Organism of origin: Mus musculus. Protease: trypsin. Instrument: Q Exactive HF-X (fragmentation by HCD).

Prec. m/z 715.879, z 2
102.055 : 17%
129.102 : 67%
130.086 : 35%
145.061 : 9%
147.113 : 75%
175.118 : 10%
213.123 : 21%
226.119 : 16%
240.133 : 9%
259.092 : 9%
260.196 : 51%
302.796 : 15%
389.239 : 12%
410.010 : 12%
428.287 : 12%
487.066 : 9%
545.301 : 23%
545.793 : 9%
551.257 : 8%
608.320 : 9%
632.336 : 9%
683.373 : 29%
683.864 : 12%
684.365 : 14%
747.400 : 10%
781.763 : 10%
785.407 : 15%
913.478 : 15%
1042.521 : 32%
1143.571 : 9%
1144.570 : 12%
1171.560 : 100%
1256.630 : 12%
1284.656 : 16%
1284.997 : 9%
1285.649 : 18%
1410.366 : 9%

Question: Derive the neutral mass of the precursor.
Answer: 1429.743 Da. Working: subtract the proton mass 1.00728 from the m/z, then multiply by 2.

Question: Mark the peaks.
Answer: 102.055 Imm-E; 129.102 y1-18; 130.086 y1-17; 147.113 y1; 213.123 b2; 259.092 internal-EE; 260.196 y2; 389.239 y3; 545.301 y9^2; 684.365 b6; 747.400 y6; 785.407 b7; 913.478 b8; 1042.521 b9; 1143.571 a10; 1144.570 a10+i; 1171.560 b10; 1284.656 b11; 1285.649 b11+i

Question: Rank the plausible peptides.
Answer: (ac)-AVESRVTQEEIK
Match probability: 99%

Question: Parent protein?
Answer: Histone deacetylase complex subunit SAP18 (Sap18, O55128), residues 2 to 13; it is shared, with other genes numbering 1.

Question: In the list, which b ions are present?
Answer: b2, b6, b7, b8, b9, b10 and b11.

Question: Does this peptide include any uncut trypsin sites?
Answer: The peptide has 1, after R5.